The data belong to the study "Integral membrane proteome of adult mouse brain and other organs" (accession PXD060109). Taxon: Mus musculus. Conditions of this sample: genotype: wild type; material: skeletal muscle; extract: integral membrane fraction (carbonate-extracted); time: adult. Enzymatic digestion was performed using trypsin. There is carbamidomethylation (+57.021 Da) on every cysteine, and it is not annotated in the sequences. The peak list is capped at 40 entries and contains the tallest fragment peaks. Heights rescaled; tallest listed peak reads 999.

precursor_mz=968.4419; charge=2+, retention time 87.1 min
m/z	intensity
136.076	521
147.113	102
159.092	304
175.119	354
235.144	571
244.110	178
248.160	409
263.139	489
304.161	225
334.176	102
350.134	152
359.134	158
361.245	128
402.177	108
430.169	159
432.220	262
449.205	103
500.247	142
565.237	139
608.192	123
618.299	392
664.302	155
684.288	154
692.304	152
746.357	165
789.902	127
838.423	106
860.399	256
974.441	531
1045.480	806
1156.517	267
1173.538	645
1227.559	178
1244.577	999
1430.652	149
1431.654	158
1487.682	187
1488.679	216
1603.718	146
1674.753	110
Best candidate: VYADGWAQANNQWQER (high, 99%)
Elemental formula: C85H118N26O27; Calculated monoisotopic mass: 1934.8660 Da; Intensity explained: 82%; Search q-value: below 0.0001; From protein: GPI-linked NAD(P)(+)--arginine ADP-ribosyltransferase 1 (Art1, Q60935); Organism: Mus musculus; Neutral mass: 1934.869 Da
Ion assignments: 1244.577 [y10+], 1045.480 [y8+], 1173.538 [y9+], 235.144 [a2+], 974.441 [y7+], 136.076 [imm(Y)], 263.139 [b2+], 618.299 [y4+], 175.119 [y1+], 159.092 [imm(W)], 1156.517 [y9-NH3+], 432.220 [y3+], 860.399 [y6+], 304.161 [y2+], 1488.679 [y12+ 13C], 1487.682 [y12+], 1227.559 [y10-NH3+], 244.110 [internal-GW], 746.357 [y5+], 430.169 [internal-ADGW], 359.134 [internal-DGW], 1431.654 [y11+ 13C], 692.304 [b6+], 350.134 [internal-YAD], 1430.652 [y11+], 449.205 [b4+], 334.176 [b3+]